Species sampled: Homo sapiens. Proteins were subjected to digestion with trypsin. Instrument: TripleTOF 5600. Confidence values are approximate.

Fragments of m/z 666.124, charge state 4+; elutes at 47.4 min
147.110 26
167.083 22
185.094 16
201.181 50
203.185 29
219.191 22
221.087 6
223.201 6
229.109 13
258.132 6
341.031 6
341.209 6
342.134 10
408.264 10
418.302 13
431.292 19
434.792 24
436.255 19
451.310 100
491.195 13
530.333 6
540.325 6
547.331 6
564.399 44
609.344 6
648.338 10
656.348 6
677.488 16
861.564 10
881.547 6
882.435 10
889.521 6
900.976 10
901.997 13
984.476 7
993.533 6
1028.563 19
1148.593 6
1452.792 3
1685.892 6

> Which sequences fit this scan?
- (itraq8)-MK(itraq8)PDETPMFDPSLLK(itraq8), confident, 99%

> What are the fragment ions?
PDE internal: 342.13
a1: 408.26
y5^2: 431.29
b1: 436.26
y1: 451.31
PMFD internal: 491.20
y2: 564.40
y3: 677.49
y5: 861.56
b10^2: 900.98
b12-NH3^2: 984.48
y10: 1452.79
b9: 1685.89

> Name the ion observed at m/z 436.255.
The identity of the m/z 436.255 peak is b1: the first residue (M), charge 1+.